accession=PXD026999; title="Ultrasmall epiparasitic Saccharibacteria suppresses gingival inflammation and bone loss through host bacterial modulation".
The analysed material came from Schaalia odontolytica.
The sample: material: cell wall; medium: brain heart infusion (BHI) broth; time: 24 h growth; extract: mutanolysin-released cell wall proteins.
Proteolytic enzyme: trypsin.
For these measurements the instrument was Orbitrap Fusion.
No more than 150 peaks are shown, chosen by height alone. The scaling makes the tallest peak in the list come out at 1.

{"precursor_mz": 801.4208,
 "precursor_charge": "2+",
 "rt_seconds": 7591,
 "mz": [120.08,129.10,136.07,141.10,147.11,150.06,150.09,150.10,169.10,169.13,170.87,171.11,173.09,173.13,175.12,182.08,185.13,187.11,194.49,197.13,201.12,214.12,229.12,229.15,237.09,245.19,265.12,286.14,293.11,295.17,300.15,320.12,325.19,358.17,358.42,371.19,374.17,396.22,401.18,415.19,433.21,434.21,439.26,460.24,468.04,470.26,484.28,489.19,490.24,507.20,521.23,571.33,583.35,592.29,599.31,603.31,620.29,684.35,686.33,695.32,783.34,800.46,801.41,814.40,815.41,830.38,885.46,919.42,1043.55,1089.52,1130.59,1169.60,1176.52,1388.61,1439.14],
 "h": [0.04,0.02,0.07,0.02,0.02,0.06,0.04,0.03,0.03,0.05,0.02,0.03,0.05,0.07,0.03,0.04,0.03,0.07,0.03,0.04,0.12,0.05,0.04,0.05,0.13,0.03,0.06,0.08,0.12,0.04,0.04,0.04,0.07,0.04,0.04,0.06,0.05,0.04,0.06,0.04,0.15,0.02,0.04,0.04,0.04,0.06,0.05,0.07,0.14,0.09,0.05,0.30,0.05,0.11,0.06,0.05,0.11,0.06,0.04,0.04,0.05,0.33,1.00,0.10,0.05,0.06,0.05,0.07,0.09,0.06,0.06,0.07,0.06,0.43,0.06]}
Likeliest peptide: TVVNVGIGGSDLGPVM(+15.99)A - 0.65
Observed mass: 1600.827 Da
Marked peaks: y2-CH4SO+ (173.09), a2+ (173.13), b2+ (201.12), y2+ (237.09), b4-H2O+ (396.22), y4+ (433.21), y4+ isotope (434.21), y5+ (490.24), y6+ (603.31), parent++ (801.41), y10+ (919.42), y12+ (1089.52), b13+ (1169.60)